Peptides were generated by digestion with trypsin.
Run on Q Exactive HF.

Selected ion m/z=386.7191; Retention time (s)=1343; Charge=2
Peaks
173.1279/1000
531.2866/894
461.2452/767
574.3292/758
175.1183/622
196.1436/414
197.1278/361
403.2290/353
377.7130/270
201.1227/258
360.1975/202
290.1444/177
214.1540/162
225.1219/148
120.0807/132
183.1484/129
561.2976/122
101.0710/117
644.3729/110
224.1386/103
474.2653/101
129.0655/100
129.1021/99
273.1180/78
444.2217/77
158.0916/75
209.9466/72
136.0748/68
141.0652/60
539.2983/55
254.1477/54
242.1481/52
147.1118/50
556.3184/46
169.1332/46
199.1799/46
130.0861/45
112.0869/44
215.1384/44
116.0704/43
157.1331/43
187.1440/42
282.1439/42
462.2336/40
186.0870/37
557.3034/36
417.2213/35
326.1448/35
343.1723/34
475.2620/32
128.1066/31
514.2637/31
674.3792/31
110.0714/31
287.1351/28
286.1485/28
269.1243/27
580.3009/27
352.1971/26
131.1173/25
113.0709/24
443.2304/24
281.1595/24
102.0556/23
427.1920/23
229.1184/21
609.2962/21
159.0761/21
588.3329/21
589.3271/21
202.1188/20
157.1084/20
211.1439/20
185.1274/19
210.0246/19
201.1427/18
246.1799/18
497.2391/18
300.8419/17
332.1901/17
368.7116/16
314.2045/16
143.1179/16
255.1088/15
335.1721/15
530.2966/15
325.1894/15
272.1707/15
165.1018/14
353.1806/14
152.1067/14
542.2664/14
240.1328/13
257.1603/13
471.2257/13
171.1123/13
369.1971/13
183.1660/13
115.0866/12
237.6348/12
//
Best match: QLGAIDR
Confidence in the match: confident
Formula: C32H57N11O11; Precursor error: -0.3 ppm; Backbone bonds with an ion: 6 of 6; Order not shown by the fragments: none
Fragment assignments: 531.2866 y5; 175.1183 y1; 403.2290 y3; 377.7130 p-H2O^2+; 290.1444 y2; 214.1540 a2; 225.1219 b2-NH3; 101.0710 a1; 644.3729 y6; 224.1386 b2-H2O; 474.2653 y4; 273.1180 y2-NH3; 158.0916 y1-NH3; 242.1481 b2; 112.0869 Imm-R-NH3; 282.1439 b3-NH3; 514.2637 y5-NH3; 580.3009 b6-H2O; 352.1971 b4-H2O; 281.1595 b3-H2O; 157.1084 y1-H2O; 353.1806 b4-NH3; 237.6348 y4^2+